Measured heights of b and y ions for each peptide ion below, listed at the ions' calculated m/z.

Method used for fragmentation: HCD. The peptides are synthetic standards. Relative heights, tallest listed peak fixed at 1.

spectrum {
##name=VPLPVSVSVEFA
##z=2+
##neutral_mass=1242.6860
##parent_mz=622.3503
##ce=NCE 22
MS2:
237.12/0.54 y2+; 310.21/0.02 b3+; 366.17/0.05 y3+
407.27/0.02 b4+; 506.33/0.04 b5+; 552.27/0.04 y5+
593.37/0.02 b6+; 692.43/0.09 b7+; 779.47/0.05 b8+
878.53/0.17 b9+; 1007.58/1.00 b10+; 1154.65/0.02 b11+
}

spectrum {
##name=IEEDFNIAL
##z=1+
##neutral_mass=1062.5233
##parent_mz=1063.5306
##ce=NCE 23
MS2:
243.13/0.01 b2+; 372.18/0.02 b3+; 430.27/0.03 y4+
487.20/0.05 b4+; 577.33/0.02 y5+; 634.27/0.10 b5+
748.31/0.48 b6+; 821.40/0.02 y7+; 861.40/1.00 b7+
932.44/0.40 b8+
}

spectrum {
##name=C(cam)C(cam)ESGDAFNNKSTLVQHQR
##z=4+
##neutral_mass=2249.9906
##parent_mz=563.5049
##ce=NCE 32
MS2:
175.12/0.19 y1+; 220.62/0.09 y3++; 303.18/0.29 y2+
321.07/0.48 b2+; 334.19/0.21 y5++; 390.73/0.05 y6++
440.24/0.88 y3+; 450.11/0.28 b3+; 484.77/0.27 y8++
514.94/0.37 y13+++; 548.81/0.23 y9++; 553.29/0.08 y14+++
568.30/1.00 y4+; 572.29/0.20 y15+++; 601.30/0.39 y16+++
605.84/0.08 y10++; 662.86/0.48 y11++; 667.36/0.61 y5+
709.19/0.28 b6+; 736.39/0.45 y12++; 771.91/0.24 y13++
780.23/0.17 b7+; 780.45/0.19 y6+; 829.42/0.33 y14++
857.93/0.21 y15++; 881.50/0.11 y7+; 901.45/0.37 y16++
968.53/0.47 y8+
}

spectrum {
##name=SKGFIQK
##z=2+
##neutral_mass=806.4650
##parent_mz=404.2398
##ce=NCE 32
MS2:
147.11/0.26 y1+; 216.13/0.20 b2+; 273.16/0.07 b3+
275.17/0.30 y2+; 360.72/0.11 y6++; 388.26/0.20 y3+
420.22/0.08 b4+; 533.31/0.08 b5+; 535.32/0.07 y4+
592.35/1.00 y5+; 661.37/0.02 b6+; 720.44/0.03 y6+
}

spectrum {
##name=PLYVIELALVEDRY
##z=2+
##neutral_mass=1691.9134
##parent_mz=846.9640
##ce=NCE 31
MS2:
182.08/0.02 y1+; 211.14/0.83 b2+; 338.18/0.20 y2+
374.21/1.00 b3+; 453.21/0.11 y3+; 473.28/0.59 b4+
582.25/0.16 y4+; 586.36/0.14 b5+; 681.32/0.25 y5+
715.40/0.21 b6+; 794.40/0.29 y6+; 828.49/0.07 b7+
865.44/0.53 y7+; 899.52/0.07 b8+; 978.53/0.37 y8+
1012.61/0.01 b9+; 1107.57/0.65 y9+; 1220.65/0.65 y10+
1319.72/0.31 y11+; 1482.78/0.29 y12+; 1595.87/0.03 y13+
}

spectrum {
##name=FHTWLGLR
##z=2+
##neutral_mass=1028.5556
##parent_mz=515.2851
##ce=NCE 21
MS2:
175.12/0.04 y1+; 285.13/0.91 b2+; 288.20/0.01 y2+
345.22/0.08 y3+; 386.18/0.16 b3+; 441.75/0.29 y7++
458.31/0.06 y4+; 572.26/0.02 b4+; 644.39/0.22 y5+
685.35/0.04 b5+; 745.44/1.00 y6+; 855.45/0.02 b7+
}

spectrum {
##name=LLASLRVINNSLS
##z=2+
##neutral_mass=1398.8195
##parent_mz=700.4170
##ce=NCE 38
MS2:
106.05/0.03 y1+; 219.13/0.20 y2+; 227.18/1.00 b2+
298.21/0.13 b3+; 377.25/0.01 b7++; 385.24/0.06 b4+
490.82/0.02 b9++; 498.33/0.01 b5+; 547.84/0.03 b10++
591.35/0.02 b11++; 654.43/0.27 b6+; 753.50/0.21 b7+
866.58/0.21 b8+; 902.51/0.05 y8+; 980.63/0.30 b9+
1015.59/0.04 y9+; 1094.67/0.17 b10+; 1102.62/0.10 y10+
1173.66/0.31 y11+; 1181.70/0.23 b11+; 1286.74/0.03 y12+
}

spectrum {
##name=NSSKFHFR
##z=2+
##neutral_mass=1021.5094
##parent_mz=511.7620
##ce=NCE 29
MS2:
175.12/0.30 y1+; 202.08/0.23 b2+; 289.11/0.03 b3+
303.66/0.03 y4++; 322.19/0.25 y2+; 367.71/0.11 y5++
411.22/0.37 y6++; 417.21/0.02 b4+; 454.74/0.66 y7++
459.25/0.53 y3+; 564.28/0.04 b5+; 606.31/1.00 y4+
701.34/0.05 b6+; 734.41/0.41 y5+; 821.44/0.52 y6+
848.40/0.04 b7+; 908.47/0.11 y7+
}